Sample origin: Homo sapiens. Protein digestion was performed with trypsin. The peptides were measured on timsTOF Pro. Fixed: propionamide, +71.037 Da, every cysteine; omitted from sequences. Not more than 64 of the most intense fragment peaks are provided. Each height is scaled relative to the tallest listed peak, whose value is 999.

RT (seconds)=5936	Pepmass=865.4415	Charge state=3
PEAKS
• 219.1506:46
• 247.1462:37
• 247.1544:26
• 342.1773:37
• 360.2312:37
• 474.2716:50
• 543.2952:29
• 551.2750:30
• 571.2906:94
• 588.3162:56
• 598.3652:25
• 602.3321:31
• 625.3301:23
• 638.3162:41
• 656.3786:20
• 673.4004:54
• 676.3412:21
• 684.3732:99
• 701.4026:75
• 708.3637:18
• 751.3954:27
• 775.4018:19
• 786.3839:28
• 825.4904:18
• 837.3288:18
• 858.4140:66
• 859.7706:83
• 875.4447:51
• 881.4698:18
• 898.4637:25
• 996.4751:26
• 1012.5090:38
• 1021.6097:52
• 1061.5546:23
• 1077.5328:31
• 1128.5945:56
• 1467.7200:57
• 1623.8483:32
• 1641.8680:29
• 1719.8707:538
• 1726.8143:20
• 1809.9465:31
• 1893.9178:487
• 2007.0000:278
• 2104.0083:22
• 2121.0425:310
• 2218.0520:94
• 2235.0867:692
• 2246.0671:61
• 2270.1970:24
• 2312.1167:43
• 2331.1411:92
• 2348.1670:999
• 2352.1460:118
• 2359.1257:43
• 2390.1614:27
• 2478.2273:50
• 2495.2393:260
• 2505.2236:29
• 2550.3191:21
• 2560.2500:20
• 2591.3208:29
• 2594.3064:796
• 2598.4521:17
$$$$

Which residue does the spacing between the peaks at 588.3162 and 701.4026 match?
Peak-to-peak difference 113.0864; matches leucine or isoleucine (L/I), residue mass 113.0841.

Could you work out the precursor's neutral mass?
Take the m/z, subtract 1.00728, multiply what remains by 3, and you get 2593.303 Da.

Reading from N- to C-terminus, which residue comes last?
Lysine (K)

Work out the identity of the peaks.
mz,ion
219.1506,a2
247.1462,b2
342.1773,internal LNN
360.2312,b3
474.2716,b4
571.2906,b5-NH3
588.3162,b5
638.3162,y6
673.4004,a6
684.3732,b6-NH3
701.4026,b6
708.3637,internal PRPEID
858.4140,b7-NH3
859.7706,precursor-NH3+++
875.4447,b7
898.4637,y8
1012.5090,y9
1128.5945,b9
1719.8707,y15
1809.9465,b15
1893.9178,y16
2007.0000,y17
2104.0083,y18-NH3
2121.0425,y18
2218.0520,y19-NH3
2235.0867,y19
2331.1411,y20-NH3
2348.1670,y20
2478.2273,y21-NH3
2495.2393,y21
2594.3064,precursor

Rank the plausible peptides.
- VFLNNLCPRPEIDNIFSEFGAK (0.99)

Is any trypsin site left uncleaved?
Missed sites: 0.

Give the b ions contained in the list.
b2, b3, b4, b5, b6, b7, b9 and b15.

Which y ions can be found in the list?
y6, y8, y9, y15, y16, y17, y18, y19, y20 and y21.